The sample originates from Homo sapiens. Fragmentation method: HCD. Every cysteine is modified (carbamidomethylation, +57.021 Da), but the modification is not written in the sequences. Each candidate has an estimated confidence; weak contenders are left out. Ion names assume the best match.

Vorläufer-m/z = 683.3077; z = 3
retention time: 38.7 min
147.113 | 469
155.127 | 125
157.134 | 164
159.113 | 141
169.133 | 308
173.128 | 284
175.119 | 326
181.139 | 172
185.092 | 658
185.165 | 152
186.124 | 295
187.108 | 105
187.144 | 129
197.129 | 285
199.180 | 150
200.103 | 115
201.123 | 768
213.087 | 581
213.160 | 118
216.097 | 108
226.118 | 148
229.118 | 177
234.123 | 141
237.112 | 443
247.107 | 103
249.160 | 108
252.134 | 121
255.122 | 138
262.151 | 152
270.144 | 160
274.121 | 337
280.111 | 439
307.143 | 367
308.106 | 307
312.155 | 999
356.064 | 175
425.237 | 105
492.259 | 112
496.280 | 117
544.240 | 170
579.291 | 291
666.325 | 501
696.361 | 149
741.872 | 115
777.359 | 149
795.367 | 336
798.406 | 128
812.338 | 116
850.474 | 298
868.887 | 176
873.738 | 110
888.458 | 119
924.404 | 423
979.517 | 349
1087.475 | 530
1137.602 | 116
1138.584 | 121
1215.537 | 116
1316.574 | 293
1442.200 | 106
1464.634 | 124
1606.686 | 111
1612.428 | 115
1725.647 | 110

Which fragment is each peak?
147.113 (y1+), 307.143 (y2+), 492.259 (y4+), 579.291 (y5+), 666.325 (y6+), 795.367 (y7+), 924.404 (y8+), 1087.475 (y9+), 544.240 (y9++), 1215.537 (y10+), 1316.574 (y11+), 812.338 (y13++), 868.887 (y14++), 213.087 (b2+), 312.155 (b3+), 425.237 (b4+), 777.359 (y7-H2O+), 185.092 (a2+), 169.133 (internal PV-CO), 185.165 (internal VL-CO), 186.124 (internal GK), 197.129 (internal PV), 213.160 (internal VL), 274.121 (internal LC), 280.111 (internal CF-CO), 308.106 (internal CF)

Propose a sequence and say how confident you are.
DPVLCFTQYEESSGKCK
Posterior probability: 99%

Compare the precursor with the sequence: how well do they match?
The expected m/z is 683.3082, making the error -0.7 ppm.

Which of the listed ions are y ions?
y1, y2, y4, y5, y6, y7, y8, y9, y10, y11, y13 and y14.

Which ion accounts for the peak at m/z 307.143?
The signal at m/z 307.143 is annotated y2+: the last 2 residues (CK), charge 1+.